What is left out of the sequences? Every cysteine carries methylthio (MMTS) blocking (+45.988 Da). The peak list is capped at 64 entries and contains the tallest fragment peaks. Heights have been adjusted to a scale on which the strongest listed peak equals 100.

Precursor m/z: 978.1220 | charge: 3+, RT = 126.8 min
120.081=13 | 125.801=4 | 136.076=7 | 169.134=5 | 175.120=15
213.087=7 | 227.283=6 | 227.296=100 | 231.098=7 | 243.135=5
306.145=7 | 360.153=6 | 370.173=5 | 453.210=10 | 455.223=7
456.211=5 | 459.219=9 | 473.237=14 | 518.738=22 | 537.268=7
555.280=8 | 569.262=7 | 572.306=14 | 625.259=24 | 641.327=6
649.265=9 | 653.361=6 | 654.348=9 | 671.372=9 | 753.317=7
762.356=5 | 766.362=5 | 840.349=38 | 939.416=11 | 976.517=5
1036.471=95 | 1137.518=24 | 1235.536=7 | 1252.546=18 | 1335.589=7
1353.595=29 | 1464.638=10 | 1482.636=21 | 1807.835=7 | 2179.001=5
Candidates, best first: {"VSNSALVSAFMTELETDTPVSQGDYDR": "99%"}
PTMs: none; Elemental formula: C124H194N32O48S; Calculated monoisotopic mass: 2931.3444 Da; Error: -0.1 ppm; Share of listed intensity explained: 70%; Measured neutral mass: 2931.344 Da
Fragment assignments: y1 (175.120); y3 (453.210); y5 (625.259); y6 (753.317); y7 (840.349); y8 (939.416); y9 (1036.471); y9++ (518.738); y10 (1137.518); y10++ (569.262); y11 (1252.546); y12 (1353.595); y13 (1482.636); b5 (459.219); b6 (572.306); b7 (671.372); b10 (976.517); y12-H2O (1335.589); y13-H2O (1464.638); b4-H2O (370.173); b6-NH3 (555.280); b7-H2O (653.361); b7-NH3 (654.348); int TE-H2O (213.087); int TE (231.098); int EL (243.135); int SAF (306.145); int SNSA (360.153); Imm-F (120.081); Imm-Y (136.076)

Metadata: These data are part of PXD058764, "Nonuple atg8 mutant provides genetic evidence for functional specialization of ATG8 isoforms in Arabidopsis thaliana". The specimen is from Arabidopsis thaliana. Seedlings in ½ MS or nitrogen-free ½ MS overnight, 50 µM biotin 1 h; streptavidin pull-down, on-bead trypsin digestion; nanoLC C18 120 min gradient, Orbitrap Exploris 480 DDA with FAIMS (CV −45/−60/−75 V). Experimental condition: strain: Col-0; material: seedlings, 7-day-old; extract: streptavidin pull-down of biotinylated proteins, on-bead trypsin digest. The protease here was trypsin. These are HCD spectra acquired on Orbitrap Exploris 480.